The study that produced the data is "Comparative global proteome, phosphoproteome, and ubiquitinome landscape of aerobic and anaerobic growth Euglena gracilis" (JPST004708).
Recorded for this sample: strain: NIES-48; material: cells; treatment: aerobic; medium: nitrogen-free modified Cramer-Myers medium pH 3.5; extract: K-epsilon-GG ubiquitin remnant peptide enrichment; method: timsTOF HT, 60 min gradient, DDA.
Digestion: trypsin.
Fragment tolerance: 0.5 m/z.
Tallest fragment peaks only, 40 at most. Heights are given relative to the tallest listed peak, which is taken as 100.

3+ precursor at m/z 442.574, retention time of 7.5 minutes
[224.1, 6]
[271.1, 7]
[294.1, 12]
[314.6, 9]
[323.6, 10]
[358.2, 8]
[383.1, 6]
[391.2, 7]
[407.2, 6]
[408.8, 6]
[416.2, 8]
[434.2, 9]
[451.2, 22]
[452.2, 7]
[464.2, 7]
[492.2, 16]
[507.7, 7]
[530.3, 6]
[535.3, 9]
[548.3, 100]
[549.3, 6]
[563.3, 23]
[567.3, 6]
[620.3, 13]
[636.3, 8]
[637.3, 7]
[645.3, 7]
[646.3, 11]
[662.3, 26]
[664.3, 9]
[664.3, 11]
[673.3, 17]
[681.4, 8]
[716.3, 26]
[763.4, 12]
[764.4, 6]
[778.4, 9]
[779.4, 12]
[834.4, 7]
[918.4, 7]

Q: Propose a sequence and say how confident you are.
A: RHPTATNPYIR, firm

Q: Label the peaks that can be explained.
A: y3 = 451.2, y4 = 548.3, y5 = 662.3, y6 = 763.4, y7 = 834.4, b2 = 294.1, b3 = 391.2, b4 = 492.2, b5 = 563.3, b6 = 664.3, b7 = 778.4, y2-17 = 271.1, y3-17 = 434.2, y4-18 = 530.3, y5-17 = 645.3, y7-18^2 = 408.8, y8-17 = 918.4, y9-18^2 = 507.7, b6-18 = 646.3, b10-18^2 = 567.3, a4 = 464.2, y3 M+1 = 452.2, y4 M+1 = 549.3, y6 M+1 = 764.4

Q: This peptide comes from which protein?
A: 60S large subunit ribosomal protein eL18 (A0A7L5NT31), residues 15 to 25.